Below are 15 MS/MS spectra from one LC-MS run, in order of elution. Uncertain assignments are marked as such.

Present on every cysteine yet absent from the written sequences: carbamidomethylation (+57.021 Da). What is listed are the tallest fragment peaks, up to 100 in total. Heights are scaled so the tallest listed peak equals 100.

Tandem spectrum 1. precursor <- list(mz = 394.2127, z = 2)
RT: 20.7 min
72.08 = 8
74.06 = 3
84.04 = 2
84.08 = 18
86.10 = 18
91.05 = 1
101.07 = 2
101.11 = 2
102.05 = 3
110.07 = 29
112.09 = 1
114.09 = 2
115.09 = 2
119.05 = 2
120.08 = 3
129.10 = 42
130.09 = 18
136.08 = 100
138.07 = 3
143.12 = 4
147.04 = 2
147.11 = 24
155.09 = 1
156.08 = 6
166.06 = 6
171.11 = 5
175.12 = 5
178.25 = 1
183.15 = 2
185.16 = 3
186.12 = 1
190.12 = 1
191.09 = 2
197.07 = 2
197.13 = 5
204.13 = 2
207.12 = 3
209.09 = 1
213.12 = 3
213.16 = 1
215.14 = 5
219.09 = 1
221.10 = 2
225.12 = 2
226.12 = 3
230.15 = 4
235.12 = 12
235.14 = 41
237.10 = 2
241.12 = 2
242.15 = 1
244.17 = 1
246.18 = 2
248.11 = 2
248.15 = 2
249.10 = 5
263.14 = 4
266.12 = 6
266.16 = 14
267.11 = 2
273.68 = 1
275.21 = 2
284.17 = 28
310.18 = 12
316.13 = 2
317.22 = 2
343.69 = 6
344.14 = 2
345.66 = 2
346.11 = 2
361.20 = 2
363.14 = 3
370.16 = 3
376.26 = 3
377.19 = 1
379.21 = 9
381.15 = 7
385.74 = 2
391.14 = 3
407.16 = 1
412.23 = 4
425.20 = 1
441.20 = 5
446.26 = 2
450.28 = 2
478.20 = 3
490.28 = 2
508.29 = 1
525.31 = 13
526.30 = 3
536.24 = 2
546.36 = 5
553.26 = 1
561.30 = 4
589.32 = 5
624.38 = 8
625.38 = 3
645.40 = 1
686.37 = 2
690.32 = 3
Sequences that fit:
1. TPE(+14.02)EAVK: speculative
Peaks accounted for: [(72.08, "V immonium"), (74.06, "a1"), (84.04, "E-H2O immonium"), (84.08, "K-NH3 immonium"), (101.11, "K immonium"), (102.05, "E immonium"), (129.10, "y1-H2O"), (130.09, "y1-NH3"), (147.11, "y1"), (171.11, "a2"), (246.18, "y2"), (317.22, "y3"), (343.69, "y6 2+"), (446.26, "y4"), (589.32, "y5"), (686.37, "y6")]

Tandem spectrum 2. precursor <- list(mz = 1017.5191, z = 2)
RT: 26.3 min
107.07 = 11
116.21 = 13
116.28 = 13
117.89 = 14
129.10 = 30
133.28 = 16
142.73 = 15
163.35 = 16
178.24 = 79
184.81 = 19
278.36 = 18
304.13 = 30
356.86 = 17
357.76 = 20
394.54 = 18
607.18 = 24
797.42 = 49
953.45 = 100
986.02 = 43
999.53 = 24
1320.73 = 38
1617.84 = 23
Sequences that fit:
1. GM(+15.99)VLCHPGQIKPYKN(+0.98)FK: fair
Peaks accounted for: [(129.10, "y1-H2O"), (304.13, "b3"), (797.42, "y6"), (1320.73, "y11"), (1617.84, "y13")]

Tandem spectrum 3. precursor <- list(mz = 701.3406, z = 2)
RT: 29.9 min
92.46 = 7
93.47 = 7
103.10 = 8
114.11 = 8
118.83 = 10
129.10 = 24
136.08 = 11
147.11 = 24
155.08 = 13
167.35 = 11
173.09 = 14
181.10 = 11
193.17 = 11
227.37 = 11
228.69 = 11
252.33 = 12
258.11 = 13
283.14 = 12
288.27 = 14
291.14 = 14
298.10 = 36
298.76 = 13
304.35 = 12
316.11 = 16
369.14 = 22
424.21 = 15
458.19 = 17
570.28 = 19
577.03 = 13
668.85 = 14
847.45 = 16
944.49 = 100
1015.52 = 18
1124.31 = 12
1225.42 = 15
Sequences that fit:
1. EADAAPTVE(+14.02)EVEK: speculative
2. EADAAPTVEE(+14.02)VEK: speculative
3. EADAAPTVEEVE(+14.02)K: speculative
Localization is not certain.
Peaks accounted for, assuming the first: [(129.10, "y1-H2O"), (147.11, "y1"), (173.09, "a2"), (258.11, "ADA internal"), (298.10, "b3-H2O"), (316.11, "b3"), (369.14, "b4-H2O"), (458.19, "b5"), (847.45, "y7"), (944.49, "y8"), (1015.52, "y9")]

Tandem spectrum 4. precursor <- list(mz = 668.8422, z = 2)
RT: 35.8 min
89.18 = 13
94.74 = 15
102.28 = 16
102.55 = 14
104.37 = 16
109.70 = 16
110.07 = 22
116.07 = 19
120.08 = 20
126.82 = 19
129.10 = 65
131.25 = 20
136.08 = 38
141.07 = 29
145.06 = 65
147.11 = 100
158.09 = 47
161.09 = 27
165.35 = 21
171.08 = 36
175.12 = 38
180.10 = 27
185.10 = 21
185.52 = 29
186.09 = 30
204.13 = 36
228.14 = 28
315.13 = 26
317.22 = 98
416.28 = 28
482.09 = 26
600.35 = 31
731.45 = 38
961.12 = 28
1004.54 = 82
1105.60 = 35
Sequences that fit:
1. SGSTGDTLW(+15.99)VAVK: fair
Peaks accounted for: [(129.10, "y1-H2O"), (145.06, "b2"), (147.11, "y1"), (315.13, "b4-H2O"), (317.22, "y3"), (416.28, "y4"), (731.45, "y6"), (1004.54, "y9"), (1105.60, "y10")]

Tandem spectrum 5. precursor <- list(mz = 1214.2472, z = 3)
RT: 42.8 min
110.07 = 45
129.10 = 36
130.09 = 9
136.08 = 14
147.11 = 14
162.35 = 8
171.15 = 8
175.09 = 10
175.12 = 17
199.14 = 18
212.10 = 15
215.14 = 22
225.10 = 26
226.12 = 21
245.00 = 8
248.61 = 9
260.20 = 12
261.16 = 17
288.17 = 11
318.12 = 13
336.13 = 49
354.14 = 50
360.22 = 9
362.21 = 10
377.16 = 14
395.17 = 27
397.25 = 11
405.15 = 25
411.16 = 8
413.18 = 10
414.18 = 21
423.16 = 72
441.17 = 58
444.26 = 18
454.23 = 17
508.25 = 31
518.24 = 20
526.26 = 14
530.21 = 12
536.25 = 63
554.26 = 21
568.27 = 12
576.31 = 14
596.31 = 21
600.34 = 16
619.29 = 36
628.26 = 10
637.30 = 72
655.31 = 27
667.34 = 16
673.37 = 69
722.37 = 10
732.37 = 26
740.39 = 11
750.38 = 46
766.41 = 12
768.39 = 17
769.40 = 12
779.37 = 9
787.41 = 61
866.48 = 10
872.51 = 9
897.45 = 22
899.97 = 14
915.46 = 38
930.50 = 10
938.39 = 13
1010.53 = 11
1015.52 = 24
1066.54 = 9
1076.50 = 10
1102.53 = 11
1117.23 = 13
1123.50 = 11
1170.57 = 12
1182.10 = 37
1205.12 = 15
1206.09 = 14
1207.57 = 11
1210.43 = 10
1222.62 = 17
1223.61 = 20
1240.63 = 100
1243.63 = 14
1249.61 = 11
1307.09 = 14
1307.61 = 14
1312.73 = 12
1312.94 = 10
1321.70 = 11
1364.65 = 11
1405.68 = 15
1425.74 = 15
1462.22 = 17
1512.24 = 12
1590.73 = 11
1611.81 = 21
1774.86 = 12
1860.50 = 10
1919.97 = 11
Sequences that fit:
1. ESHSITIFIGEDDKM(+15.99)FYGEGKPQLDNPNW(+15.99)LK: fair
Peaks accounted for: [(110.07, "H immonium"), (129.10, "y1-H2O"), (130.09, "y1-NH3"), (136.08, "Y immonium"), (147.11, "y1"), (212.10, "NP internal"), (215.14, "IT internal"), (225.10, "SH internal"), (226.12, "PQ internal"), (260.20, "y2"), (336.13, "b3-H2O"), (354.14, "b3"), (362.21, "TIF internal"), (413.18, "a4"), (414.18, "PNW(+15.99) internal"), (423.16, "b4-H2O"), (441.17, "b4"), (444.26, "y3-H2O"), (454.23, "PQLD internal"), (526.26, "a5"), (536.25, "b5-H2O"), (554.26, "b5"), (568.27, "PQLDN internal"), (576.31, "y4"), (637.30, "b6-H2O"), (655.31, "b6"), (673.37, "y5"), (740.39, "a7"), (750.38, "b7-H2O"), (768.39, "b7"), (787.41, "y6"), (897.45, "b8-H2O"), (915.46, "b8"), (1010.53, "b9-H2O"), (1015.52, "y8"), (1222.62, "y10-H2O"), (1223.61, "y10-NH3"), (1240.63, "y10"), (1307.09, "y22 2+"), (1425.74, "y12"), (1611.81, "y14"), (1774.86, "y15")]

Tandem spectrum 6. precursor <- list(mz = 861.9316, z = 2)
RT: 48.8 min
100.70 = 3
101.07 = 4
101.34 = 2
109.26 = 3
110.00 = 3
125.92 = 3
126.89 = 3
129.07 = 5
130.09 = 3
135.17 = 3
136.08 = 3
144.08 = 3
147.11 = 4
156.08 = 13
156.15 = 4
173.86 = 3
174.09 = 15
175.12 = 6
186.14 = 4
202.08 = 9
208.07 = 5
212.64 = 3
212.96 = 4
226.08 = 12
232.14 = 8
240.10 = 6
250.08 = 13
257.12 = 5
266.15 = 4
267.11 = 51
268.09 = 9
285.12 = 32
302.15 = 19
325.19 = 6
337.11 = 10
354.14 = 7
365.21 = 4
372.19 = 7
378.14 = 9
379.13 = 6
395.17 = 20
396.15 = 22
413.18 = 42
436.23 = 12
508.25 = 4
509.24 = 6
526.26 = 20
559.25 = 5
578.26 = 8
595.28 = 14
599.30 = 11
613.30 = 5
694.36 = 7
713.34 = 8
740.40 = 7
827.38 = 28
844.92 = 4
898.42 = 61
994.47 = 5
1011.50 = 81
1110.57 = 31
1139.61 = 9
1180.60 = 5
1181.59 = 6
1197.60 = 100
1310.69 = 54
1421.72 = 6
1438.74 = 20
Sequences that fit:
1. (+42.01)-NQQLSVLANNYGFGR: fair
Peaks accounted for: [(101.07, "Q immonium"), (129.07, "a1"), (136.08, "Y immonium"), (175.12, "y1"), (232.14, "y2"), (257.12, "a2"), (267.11, "b2-H2O"), (268.09, "b2-NH3"), (285.12, "b2"), (395.17, "b3-H2O"), (396.15, "b3-NH3"), (413.18, "b3"), (436.23, "y4"), (508.25, "b4-H2O"), (509.24, "b4-NH3"), (526.26, "b4"), (595.28, "b5-H2O"), (599.30, "y5"), (613.30, "b5"), (694.36, "b6-H2O"), (713.34, "y6"), (827.38, "y7"), (898.42, "y8"), (994.47, "y9-NH3"), (1011.50, "y9"), (1110.57, "y10"), (1197.60, "y11"), (1310.69, "y12"), (1421.72, "y13-NH3"), (1438.74, "y13")]

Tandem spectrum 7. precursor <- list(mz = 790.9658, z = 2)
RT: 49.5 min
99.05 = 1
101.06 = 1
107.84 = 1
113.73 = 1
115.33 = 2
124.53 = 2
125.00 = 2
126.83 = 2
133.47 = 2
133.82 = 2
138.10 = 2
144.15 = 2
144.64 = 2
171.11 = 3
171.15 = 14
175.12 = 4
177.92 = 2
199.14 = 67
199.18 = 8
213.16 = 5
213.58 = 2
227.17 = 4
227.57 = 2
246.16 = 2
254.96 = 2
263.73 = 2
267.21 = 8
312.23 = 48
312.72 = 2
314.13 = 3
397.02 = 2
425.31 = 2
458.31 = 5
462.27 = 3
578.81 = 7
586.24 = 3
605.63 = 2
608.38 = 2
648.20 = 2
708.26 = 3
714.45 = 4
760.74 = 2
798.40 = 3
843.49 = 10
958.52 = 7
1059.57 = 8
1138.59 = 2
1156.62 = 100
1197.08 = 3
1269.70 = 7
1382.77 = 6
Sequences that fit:
1. VVLIPTDEE(+14.02)IVIAR: good
Peaks accounted for: [(171.15, "a2"), (175.12, "y1"), (199.14, "b2"), (199.18, "LI-CO internal"), (213.16, "VL internal"), (227.17, "LI internal"), (246.16, "y2"), (312.23, "b3"), (314.13, "PTD internal"), (425.31, "b4"), (458.31, "y4"), (578.81, "y10 2+"), (586.24, "PTDEE(+14.02) internal"), (714.45, "y6"), (843.49, "y7"), (958.52, "y8"), (1059.57, "y9"), (1156.62, "y10"), (1269.70, "y11"), (1382.77, "y12")]

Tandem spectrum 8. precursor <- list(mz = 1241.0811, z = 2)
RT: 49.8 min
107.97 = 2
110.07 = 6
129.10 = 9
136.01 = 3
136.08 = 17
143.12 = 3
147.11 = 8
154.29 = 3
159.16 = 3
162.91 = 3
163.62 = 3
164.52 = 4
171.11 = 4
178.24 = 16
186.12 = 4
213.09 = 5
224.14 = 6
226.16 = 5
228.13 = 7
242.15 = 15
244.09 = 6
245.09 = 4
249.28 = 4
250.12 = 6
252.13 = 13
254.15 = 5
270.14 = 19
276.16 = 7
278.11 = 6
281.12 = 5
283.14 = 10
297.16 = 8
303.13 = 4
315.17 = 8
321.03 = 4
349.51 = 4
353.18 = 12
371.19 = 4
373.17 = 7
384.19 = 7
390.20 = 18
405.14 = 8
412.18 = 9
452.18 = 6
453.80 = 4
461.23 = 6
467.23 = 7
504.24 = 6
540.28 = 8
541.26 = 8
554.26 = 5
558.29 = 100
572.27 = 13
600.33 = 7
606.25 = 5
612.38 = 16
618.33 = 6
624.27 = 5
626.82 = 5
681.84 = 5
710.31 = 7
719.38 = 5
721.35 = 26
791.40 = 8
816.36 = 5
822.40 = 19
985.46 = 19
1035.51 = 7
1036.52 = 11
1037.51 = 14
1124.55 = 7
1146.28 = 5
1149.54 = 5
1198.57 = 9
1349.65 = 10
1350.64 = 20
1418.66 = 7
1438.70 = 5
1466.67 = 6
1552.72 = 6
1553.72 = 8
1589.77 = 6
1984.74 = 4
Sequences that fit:
1. (+42.01)-NLTNSSSFGLGYNVYTYPANEK: good
Peaks accounted for: [(129.10, "y1-H2O"), (136.08, "Y immonium"), (143.12, "GL-CO internal"), (147.11, "y1"), (171.11, "GL internal"), (228.13, "GLG internal"), (242.15, "a2"), (244.09, "NE internal"), (250.12, "YN-CO internal"), (252.13, "b2-H2O"), (270.14, "b2"), (276.16, "y2"), (278.11, "YN internal"), (283.14, "PAN internal"), (303.13, "TNS internal"), (353.18, "b3-H2O"), (371.19, "b3"), (373.17, "y3-NH3"), (390.20, "y3"), (412.18, "PANE internal"), (461.23, "y4"), (467.23, "b4-H2O"), (540.28, "y5-H2O"), (541.26, "y5-NH3"), (554.26, "b5-H2O"), (558.29, "y5"), (572.27, "b5"), (721.35, "y6"), (822.40, "y7"), (985.46, "y8"), (1198.57, "y10"), (1418.66, "y12")]

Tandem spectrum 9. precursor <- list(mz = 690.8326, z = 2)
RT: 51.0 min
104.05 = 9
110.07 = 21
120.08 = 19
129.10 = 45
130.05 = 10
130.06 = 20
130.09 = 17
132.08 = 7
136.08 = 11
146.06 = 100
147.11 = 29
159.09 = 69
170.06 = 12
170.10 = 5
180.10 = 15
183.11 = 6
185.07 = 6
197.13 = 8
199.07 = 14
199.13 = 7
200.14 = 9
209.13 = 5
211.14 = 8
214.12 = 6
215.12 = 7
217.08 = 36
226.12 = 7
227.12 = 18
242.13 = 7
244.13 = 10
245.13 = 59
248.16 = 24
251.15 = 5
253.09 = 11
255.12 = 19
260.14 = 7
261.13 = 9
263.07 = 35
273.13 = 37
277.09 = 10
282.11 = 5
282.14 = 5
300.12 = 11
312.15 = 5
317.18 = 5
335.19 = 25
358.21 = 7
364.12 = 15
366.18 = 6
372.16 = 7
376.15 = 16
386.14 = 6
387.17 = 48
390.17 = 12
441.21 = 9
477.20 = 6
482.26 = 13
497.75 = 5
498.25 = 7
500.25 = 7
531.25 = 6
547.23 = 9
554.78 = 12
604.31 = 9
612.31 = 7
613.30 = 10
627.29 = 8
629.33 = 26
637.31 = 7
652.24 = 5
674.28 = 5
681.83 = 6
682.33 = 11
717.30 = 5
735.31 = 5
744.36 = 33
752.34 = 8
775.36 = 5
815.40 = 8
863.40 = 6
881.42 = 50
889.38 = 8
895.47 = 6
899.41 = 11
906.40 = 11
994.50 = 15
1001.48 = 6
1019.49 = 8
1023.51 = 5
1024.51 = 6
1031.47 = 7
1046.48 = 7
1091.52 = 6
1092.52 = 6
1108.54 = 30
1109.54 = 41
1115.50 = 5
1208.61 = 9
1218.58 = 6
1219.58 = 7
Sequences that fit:
1. (+26.02)-M(+15.99)VNLHDFFSTK: fair
Peaks accounted for: [(104.05, "M immonium"), (110.07, "H immonium"), (120.08, "F immonium"), (129.10, "y1-H2O"), (130.09, "y1-NH3"), (146.06, "a1"), (147.11, "y1"), (209.13, "b2-CH4SO"), (214.12, "VN internal"), (245.13, "a2"), (248.16, "y2"), (251.15, "LH internal"), (253.09, "HD internal"), (255.12, "b2-H2O"), (273.13, "b2"), (317.18, "y3-H2O"), (335.19, "y3"), (366.18, "LHD internal"), (387.17, "b3"), (441.21, "y7 2+"), (482.26, "y4"), (497.75, "y8 2+"), (500.25, "b4"), (547.23, "HDFF internal"), (554.78, "y9 2+"), (604.31, "y10 2+"), (629.33, "y5"), (637.31, "b5"), (681.83, "p-H2O 2+"), (735.31, "b6-NH3"), (744.36, "y6"), (752.34, "b6"), (863.40, "y7-H2O"), (881.42, "y7"), (899.41, "b7"), (994.50, "y8"), (1046.48, "b8"), (1091.52, "y9-NH3"), (1092.52, "y9-NH3 M+1"), (1108.54, "y9"), (1109.54, "y9 M+1"), (1115.50, "b9-H2O")]

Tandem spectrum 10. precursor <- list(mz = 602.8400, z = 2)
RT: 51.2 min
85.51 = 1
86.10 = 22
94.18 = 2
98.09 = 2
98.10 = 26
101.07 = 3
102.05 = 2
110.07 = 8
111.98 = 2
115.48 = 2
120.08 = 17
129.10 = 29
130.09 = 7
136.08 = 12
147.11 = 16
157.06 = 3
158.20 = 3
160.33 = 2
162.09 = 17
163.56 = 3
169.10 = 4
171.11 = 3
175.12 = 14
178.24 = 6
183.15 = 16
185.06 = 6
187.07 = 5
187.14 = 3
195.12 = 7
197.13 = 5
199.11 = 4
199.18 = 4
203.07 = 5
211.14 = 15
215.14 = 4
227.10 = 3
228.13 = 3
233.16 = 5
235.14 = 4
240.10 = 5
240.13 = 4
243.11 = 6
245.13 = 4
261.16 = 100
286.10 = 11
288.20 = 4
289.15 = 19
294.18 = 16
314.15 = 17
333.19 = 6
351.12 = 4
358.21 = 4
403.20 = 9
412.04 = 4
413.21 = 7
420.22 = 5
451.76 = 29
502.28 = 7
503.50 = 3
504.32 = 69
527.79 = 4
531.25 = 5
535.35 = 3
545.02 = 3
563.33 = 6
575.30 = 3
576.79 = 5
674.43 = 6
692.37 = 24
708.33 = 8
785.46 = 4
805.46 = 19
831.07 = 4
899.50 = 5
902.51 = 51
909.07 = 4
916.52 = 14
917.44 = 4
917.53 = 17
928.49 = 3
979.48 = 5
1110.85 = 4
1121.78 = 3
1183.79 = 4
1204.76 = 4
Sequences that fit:
1. (+26.02)-YVNQAVPLFK: good
Peaks accounted for: [(86.10, "L/I immonium"), (101.07, "Q immonium"), (120.08, "F immonium"), (129.10, "y1-H2O"), (130.09, "y1-NH3"), (136.08, "Y immonium"), (147.11, "y1"), (162.09, "a1"), (171.11, "AV internal"), (183.15, "PL-CO internal"), (197.13, "VP internal"), (211.14, "PL internal"), (243.11, "NQ internal"), (261.16, "a2"), (289.15, "b2"), (294.18, "y2"), (314.15, "NQA internal"), (358.21, "PLF internal"), (403.20, "b3"), (413.21, "VNQA internal"), (504.32, "y4"), (531.25, "b4"), (674.43, "y6"), (785.46, "y7-NH3"), (899.50, "y8-NH3"), (916.52, "y8")]

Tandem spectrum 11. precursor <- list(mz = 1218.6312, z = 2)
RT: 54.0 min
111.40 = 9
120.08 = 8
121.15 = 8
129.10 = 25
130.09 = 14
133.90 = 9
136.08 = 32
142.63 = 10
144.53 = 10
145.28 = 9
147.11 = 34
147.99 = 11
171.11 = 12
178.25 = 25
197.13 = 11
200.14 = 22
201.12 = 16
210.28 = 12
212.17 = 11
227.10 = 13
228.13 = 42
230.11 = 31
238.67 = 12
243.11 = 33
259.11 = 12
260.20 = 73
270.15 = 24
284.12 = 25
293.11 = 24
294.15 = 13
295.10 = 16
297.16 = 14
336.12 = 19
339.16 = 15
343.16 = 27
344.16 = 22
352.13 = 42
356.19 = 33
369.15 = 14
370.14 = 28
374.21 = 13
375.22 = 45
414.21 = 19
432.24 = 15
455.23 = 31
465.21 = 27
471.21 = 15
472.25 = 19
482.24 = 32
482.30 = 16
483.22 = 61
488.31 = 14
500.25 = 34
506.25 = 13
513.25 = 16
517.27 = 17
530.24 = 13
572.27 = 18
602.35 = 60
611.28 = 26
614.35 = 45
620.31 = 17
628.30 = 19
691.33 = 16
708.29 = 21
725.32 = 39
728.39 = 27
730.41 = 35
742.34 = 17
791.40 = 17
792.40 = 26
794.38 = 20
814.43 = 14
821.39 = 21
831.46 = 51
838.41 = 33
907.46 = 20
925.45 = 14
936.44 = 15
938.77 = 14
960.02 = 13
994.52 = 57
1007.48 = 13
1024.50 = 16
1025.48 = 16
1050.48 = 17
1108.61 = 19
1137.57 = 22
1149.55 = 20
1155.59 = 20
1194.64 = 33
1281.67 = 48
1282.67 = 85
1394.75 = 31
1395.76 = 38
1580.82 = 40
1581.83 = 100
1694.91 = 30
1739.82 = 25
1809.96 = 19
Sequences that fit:
1. GAGSNLQNIWLSSLYTQNIDIK as its M+1 isotope: firm
Peaks accounted for: [(129.10, "y1-H2O"), (130.09, "y1-NH3"), (136.08, "Y immonium"), (147.11, "y1"), (259.11, "GSN internal"), (260.20, "y2"), (343.16, "NID internal"), (344.16, "TQN internal"), (356.19, "NLQ internal"), (369.15, "b5-H2O"), (370.14, "b5-NH3"), (375.22, "y3"), (414.21, "NIW internal"), (472.25, "a6"), (482.24, "b6-H2O"), (483.22, "b6-NH3"), (488.31, "y4"), (500.25, "b6"), (602.35, "y5"), (611.28, "b7-NH3"), (628.30, "b7"), (725.32, "b8-NH3"), (730.41, "y6"), (742.34, "b8"), (814.43, "y7-NH3"), (831.46, "y7"), (838.41, "b9-NH3"), (994.52, "y8"), (1024.50, "b10-NH3"), (1137.57, "b11-NH3"), (1194.64, "y10"), (1281.67, "y11"), (1282.67, "y11 M+1"), (1394.75, "y12"), (1395.76, "y12 M+1"), (1580.82, "y13"), (1581.83, "y13 M+1")]

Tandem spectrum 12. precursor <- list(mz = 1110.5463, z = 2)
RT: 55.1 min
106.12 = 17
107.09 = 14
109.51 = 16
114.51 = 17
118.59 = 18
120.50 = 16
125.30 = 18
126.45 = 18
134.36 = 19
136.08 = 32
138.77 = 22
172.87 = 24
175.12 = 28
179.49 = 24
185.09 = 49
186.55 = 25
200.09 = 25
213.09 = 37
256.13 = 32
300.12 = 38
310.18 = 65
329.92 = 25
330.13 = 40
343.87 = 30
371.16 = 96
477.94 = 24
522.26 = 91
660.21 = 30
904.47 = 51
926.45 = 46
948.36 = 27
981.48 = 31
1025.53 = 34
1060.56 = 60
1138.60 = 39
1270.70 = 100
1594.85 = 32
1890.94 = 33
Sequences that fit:
1. (+26.02)-TGADPDSIDALIVTTTTPDYK: tentative
Peaks accounted for: [(136.08, "Y immonium"), (185.09, "b2"), (256.13, "b3"), (300.12, "PDS internal"), (310.18, "y2"), (371.16, "b4"), (522.26, "y4"), (926.45, "y8"), (1138.60, "y10")]

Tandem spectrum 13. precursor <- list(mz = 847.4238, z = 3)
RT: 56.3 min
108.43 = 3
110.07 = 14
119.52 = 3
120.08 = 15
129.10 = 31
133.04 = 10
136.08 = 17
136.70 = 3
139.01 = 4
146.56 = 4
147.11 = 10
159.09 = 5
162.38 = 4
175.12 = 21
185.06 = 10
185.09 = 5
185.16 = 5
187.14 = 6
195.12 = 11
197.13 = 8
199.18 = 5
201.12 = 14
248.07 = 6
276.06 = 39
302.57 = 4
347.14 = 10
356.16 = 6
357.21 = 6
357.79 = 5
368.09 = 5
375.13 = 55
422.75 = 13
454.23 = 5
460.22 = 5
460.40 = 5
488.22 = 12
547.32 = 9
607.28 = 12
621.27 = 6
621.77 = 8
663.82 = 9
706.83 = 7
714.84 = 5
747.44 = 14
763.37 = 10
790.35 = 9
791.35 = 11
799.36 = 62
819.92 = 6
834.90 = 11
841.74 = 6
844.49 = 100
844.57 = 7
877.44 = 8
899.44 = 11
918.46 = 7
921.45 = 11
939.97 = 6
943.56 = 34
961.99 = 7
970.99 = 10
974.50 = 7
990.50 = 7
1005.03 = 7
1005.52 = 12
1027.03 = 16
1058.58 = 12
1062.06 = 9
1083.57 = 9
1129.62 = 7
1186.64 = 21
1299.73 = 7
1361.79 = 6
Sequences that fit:
1. CDVILVSDTSLIGADVPSITTGLR with a calcium ion in place of two protons (+37.947 Da); the site is not settled: good
Peaks accounted for: [(133.04, "a1"), (175.12, "y1"), (185.09, "PS internal"), (197.13, "VP internal"), (201.12, "SL internal"), (248.07, "a2"), (276.06, "b2"), (347.14, "a3"), (375.13, "b3"), (422.75, "y8 2+"), (460.22, "a4"), (488.22, "b4"), (547.32, "y5"), (747.44, "y7"), (841.74, "p-NH3 3+"), (844.49, "y8"), (877.44, "y17 2+"), (943.56, "y9"), (961.99, "y19-NH3 2+"), (1027.03, "y20 2+"), (1058.58, "y10"), (1083.57, "y21 2+"), (1129.62, "y11"), (1186.64, "y12"), (1299.73, "y13")]

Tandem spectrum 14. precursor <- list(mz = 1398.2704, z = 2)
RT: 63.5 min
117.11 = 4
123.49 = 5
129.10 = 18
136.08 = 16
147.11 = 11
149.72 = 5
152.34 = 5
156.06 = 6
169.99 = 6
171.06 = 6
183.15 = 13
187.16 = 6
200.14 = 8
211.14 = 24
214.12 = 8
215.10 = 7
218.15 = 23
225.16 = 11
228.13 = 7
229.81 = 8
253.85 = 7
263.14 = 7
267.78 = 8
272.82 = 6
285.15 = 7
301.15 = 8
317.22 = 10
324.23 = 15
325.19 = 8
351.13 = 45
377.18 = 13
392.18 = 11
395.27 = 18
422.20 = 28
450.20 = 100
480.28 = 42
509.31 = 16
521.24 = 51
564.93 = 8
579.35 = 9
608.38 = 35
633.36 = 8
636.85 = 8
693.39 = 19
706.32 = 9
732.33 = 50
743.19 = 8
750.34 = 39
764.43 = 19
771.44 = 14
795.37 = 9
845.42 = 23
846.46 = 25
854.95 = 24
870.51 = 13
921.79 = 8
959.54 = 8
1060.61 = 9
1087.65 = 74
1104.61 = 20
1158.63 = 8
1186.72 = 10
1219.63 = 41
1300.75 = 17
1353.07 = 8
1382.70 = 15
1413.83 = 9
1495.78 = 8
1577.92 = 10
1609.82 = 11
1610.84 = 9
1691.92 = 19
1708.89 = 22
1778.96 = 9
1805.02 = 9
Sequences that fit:
1. GGVDVAQTLKLDYINVPILANVYVAK + a sodium ion in place of a proton (+21.982 Da) (site open): good
Peaks accounted for: [(129.10, "y1-H2O"), (136.08, "Y immonium"), (147.11, "y1"), (183.15, "PI-CO internal"), (200.14, "y2-H2O"), (211.14, "PI internal"), (214.12, "b3"), (218.15, "y2"), (228.13, "IN internal"), (263.14, "VY internal"), (285.15, "ANV internal"), (301.15, "AQT internal"), (317.22, "y3"), (324.23, "PIL internal"), (351.13, "b4"), (377.18, "NVY internal"), (392.18, "LDY internal"), (395.27, "PILA internal"), (422.20, "a5"), (450.20, "b5"), (480.28, "y4"), (509.31, "PILAN internal"), (521.24, "b6"), (579.35, "y5"), (608.38, "PILANV internal"), (693.39, "y6"), (732.33, "b8-H2O"), (750.34, "b8"), (764.43, "y7"), (845.42, "b9-H2O"), (846.46, "y15 2+"), (854.95, "b16 2+"), (1087.65, "y10"), (1104.61, "b11"), (1158.63, "b22 2+"), (1186.72, "y11"), (1219.63, "b12"), (1300.75, "y12"), (1382.70, "b13"), (1413.83, "y13"), (1495.78, "b14"), (1609.82, "b15"), (1691.92, "y15"), (1708.89, "b16"), (1805.02, "y16")]

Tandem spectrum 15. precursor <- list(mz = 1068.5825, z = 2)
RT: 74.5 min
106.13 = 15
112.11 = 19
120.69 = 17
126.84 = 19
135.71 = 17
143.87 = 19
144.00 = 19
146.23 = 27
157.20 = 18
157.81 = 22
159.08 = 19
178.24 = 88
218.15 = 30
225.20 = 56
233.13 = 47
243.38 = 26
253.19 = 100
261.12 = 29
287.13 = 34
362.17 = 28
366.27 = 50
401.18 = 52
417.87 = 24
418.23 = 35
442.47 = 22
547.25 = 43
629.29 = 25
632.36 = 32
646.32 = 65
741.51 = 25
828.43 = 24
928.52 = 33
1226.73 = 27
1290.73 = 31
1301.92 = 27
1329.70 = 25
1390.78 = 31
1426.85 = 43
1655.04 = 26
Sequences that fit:
1. (+42.01)-AFTGQVTVLTM(+15.99)LALTLAEAK: tentative
Peaks accounted for: [(218.15, "y2"), (233.13, "a2"), (261.12, "b2"), (287.13, "TGQ internal"), (362.17, "b3"), (401.18, "b4-H2O"), (418.23, "y4"), (547.25, "b5"), (629.29, "b6-NH3"), (632.36, "y6"), (646.32, "b6"), (828.43, "b8-H2O"), (1226.73, "y12-CH4SO"), (1290.73, "y12"), (1426.85, "y14-CH4SO")]

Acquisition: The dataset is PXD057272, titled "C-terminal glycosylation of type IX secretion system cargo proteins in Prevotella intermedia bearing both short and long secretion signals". Biological source: Prevotella intermedia ATCC 25611 = DSM 20706. The sample: strain: ATCC 25611; medium: brain-heart infusion and tryptic soy broth with hemin, vitamin K and cysteine; time: 24 h growth. The digesting enzyme was trypsin. For these measurements the instrument was Orbitrap Fusion Lumos.